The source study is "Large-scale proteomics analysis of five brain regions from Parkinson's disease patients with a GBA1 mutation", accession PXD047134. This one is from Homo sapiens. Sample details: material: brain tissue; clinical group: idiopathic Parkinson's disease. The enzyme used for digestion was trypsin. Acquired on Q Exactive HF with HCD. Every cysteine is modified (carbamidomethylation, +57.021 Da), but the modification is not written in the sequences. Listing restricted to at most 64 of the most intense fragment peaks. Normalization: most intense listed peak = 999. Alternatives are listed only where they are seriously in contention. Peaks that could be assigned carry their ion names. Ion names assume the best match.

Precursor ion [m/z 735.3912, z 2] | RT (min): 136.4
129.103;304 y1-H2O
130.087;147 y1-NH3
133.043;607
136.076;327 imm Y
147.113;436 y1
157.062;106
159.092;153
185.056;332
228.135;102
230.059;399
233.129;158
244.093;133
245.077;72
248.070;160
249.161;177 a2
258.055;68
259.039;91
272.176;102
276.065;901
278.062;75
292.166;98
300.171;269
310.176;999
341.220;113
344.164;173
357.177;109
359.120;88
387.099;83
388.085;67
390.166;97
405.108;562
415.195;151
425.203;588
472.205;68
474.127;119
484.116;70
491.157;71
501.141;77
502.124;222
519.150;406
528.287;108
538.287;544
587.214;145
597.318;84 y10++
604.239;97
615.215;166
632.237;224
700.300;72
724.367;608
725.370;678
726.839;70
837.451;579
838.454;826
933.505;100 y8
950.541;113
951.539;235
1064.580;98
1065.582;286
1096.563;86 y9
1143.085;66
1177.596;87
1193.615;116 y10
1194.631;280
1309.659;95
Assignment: IYPYEMLVVTNK
Certainty: strong
Share of listed intensity explained: 12%
Source protein: Dematin (DMTN, Q08495)
Protein positions: 342-353
Species: Homo sapiens